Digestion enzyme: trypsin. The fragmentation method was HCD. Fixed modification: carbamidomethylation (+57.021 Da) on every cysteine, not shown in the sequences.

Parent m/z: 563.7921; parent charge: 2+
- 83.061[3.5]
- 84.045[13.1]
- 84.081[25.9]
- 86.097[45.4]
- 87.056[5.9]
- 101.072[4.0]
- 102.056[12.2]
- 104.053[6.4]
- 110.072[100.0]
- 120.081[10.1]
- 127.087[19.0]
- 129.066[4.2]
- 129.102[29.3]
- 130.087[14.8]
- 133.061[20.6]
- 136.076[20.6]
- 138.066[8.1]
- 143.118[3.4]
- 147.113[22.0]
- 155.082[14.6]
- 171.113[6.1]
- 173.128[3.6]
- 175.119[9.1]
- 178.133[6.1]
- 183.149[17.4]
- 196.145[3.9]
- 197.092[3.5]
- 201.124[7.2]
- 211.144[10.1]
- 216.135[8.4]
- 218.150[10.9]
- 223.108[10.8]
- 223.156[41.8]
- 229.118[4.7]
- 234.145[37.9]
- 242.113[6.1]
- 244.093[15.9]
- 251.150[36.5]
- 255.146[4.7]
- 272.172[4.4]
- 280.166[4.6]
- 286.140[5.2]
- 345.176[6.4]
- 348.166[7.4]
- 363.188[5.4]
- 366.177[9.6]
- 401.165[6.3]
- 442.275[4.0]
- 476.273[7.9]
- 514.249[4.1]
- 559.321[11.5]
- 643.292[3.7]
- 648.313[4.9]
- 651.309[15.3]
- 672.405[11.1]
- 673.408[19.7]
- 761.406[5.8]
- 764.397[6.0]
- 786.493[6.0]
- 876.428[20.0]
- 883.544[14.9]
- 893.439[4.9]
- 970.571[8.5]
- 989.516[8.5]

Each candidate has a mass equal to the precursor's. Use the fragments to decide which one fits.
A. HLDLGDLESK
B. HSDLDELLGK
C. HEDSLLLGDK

A, namely HLDLGDLESK. Looking at matched b and y ions, we get 12 for A, 2 for B and 3 for C.

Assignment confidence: 0.99
Peak labels: immonium H (110.072); immonium L/I (86.097); a2+ (223.156); y2+ (234.145); b2+ (251.150); y1-H2O+ (129.102); immonium K-NH3 (84.081); y1+ (147.113); y8+ (876.428); b6+ (651.309); y1-NH3+ (130.087); immonium E-H2O (84.045); immonium E (102.056); b3+ (366.177); y9+ (989.516); y2-H2O+ (216.135); y4+ (476.273); b3-H2O+ (348.166); int. LD-CO (201.124); y3-H2O+ (345.176); int. DLGD (401.165); int. LG (171.113); b7+ (764.397); y7+ (761.406); y3+ (363.188); int. DLG (286.140); b8+ (893.439); int. LD (229.118); int. LG-CO (143.118)